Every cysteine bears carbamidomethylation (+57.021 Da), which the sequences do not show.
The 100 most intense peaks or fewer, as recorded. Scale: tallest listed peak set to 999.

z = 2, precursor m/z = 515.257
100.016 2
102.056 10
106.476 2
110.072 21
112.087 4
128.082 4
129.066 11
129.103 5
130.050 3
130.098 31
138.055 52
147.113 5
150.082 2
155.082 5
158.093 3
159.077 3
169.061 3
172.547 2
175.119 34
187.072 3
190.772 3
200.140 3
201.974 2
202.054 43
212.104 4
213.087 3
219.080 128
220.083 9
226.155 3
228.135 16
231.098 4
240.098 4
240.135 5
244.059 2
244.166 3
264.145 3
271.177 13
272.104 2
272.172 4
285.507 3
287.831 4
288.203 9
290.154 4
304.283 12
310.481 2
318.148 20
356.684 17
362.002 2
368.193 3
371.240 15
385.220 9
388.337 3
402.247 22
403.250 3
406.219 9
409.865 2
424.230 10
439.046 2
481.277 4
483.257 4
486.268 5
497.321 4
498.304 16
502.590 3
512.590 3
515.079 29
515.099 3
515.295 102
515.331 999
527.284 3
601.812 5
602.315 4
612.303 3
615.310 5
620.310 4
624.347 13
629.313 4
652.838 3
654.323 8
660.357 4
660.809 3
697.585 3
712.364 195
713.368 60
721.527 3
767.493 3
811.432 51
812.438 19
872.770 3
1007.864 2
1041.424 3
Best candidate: AM(+15.99)VPEDVPR (firm)
Modifications: oxidation on M2 | Chemical formula: C43H72N12O15S | Cleavages seen: 7 of 8 | Protein: Histone-lysine N-methyltransferase 2B (KMT2B, Q9UMN6) | Residues the ladder does not order: A1-M2
Ion assignments:
* 102.056 = immonium E
* 112.087 = immonium R-NH3
* 155.082 = b2-CH4SO
* 158.093 = y1-NH3
* 175.119 = y1
* 219.080 = b2
* 220.083 = b2 iso1
* 272.172 = y2
* 290.154 = a3
* 318.148 = b3
* 356.684 = y6 2+
* 371.240 = y3
* 406.219 = y7 2+
* 483.257 = prec-CH4SO 2+
* 486.268 = y4
* 615.310 = y5
* 712.364 = y6
* 713.368 = y6 iso1
* 811.432 = y7
* 812.438 = y7 iso1

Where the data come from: Sample: Homo sapiens. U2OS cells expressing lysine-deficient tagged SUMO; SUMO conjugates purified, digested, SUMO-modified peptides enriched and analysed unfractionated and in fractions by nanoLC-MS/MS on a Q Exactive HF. Sample details: strain: U2OS; material: cells; method: Q Exactive HF; fraction: F1. Cleavage enzyme: trypsin. Precursors were fragmented using HCD.